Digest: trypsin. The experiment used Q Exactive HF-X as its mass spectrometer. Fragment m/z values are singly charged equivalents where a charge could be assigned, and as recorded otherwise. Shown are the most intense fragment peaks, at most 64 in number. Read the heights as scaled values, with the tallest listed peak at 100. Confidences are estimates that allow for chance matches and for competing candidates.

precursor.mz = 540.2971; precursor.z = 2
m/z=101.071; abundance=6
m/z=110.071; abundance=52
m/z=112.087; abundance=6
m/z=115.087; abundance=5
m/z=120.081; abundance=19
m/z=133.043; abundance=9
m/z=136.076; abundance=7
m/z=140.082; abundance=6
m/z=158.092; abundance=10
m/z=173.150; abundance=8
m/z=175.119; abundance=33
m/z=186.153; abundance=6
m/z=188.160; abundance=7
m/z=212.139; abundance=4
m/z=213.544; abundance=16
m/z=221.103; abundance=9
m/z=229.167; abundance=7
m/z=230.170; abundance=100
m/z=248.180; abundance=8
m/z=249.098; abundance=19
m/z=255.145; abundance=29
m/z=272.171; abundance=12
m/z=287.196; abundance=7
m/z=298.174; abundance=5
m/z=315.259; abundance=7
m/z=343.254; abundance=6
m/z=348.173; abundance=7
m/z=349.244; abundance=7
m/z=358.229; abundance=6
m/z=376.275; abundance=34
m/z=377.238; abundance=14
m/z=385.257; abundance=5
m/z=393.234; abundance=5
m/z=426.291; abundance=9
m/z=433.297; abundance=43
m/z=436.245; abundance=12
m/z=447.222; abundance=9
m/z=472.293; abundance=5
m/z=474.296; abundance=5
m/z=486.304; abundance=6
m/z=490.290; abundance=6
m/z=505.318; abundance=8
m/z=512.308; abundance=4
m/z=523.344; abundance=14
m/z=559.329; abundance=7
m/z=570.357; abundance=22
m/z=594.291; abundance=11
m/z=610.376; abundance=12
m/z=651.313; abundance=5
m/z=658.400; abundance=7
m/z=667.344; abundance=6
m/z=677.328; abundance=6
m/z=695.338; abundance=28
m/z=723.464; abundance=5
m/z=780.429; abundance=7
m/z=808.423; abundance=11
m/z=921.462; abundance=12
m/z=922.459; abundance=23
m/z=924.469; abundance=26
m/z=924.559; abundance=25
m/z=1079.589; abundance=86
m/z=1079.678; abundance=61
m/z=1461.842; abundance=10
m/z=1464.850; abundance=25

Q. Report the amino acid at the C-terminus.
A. Arginine, symbol R.

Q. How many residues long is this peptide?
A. 7 residues long.

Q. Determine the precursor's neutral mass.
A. It comes to 1078.580 Da, via (m/z − 1.00728) × 2.

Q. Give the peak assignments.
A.
175.119 → y1
272.171 → y2
385.257 → y3
486.304 → y4
287.196 → b1
447.222 → b2
594.291 → b3
695.338 → b4
808.423 → b5
158.092 → y1-NH3
255.145 → y2-NH3
677.328 → b4-H2O
667.344 → a4
780.429 → a5
1079.589 → prec
112.087 → imm. R-NH3
120.081 → imm. F
133.043 → imm. C(cam)
230.170 → tag ion

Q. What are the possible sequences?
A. [+229.1629]-GC[+57.0215]FTLPR - confident, 99%

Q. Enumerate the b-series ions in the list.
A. b1, b2, b3, b4 and b5.

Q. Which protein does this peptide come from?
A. Segment polarity protein dishevelled homolog DVL-3 (DVL3, Q92997), residues 343 to 349.